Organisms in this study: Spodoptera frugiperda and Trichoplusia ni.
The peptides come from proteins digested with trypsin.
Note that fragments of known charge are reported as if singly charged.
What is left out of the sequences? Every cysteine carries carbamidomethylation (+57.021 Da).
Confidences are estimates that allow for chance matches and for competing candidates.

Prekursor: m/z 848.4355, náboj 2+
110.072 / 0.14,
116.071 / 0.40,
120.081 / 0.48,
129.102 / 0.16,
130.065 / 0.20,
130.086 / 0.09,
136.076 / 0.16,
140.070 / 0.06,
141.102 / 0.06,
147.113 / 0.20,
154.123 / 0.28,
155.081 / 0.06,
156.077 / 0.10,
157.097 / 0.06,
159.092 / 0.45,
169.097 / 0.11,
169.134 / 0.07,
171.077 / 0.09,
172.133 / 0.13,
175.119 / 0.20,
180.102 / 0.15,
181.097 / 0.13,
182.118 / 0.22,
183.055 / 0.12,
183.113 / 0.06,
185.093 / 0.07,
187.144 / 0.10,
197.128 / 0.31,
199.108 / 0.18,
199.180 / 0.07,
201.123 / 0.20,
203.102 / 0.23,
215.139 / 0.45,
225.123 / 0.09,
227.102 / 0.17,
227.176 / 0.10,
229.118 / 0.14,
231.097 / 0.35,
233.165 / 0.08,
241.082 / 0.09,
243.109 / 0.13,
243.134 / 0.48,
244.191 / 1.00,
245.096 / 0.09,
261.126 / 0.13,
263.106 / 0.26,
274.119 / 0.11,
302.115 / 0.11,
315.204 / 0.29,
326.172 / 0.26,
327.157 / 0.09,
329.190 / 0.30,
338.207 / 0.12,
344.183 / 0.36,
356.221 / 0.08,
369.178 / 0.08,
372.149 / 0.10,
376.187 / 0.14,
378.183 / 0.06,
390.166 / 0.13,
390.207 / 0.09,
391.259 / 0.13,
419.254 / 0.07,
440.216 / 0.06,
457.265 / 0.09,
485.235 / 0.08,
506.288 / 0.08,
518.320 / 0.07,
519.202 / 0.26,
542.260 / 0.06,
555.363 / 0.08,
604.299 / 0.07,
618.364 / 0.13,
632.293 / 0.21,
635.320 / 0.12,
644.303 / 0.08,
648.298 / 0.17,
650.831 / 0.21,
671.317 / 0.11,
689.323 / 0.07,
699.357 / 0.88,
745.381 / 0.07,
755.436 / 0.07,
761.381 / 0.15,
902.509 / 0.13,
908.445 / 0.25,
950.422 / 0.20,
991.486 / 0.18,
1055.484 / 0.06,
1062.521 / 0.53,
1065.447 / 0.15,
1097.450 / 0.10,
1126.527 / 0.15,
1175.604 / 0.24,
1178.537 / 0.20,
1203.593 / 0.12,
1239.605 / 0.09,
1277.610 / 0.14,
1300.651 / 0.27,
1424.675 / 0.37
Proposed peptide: LTELLAM(ox)FLEESGAR
Assignment confidence: 99%
Not ruled out: -
Elemental formula: C74H122N18O25S
Neutral mass: 1694.856 Da
Residues the ladder does not order: L1-T2, S12-A14
Ions assigned: 175.12 [y1] | 390.21 [y4] | 648.30 [y6] | 761.38 [y7] | 908.45 [y8] | 1055.48 [y9] | 1126.53 [y10] | 1239.61 [y11] | 215.14 [b2] | 344.18 [b3] | 457.27 [b4] | 991.49 [y9-64] | 1062.52 [y10-64] | 1175.60 [y11-64] | 197.13 [b2-18] | 326.17 [b3-18] | 187.14 [a2] | 120.08 [Imm-F]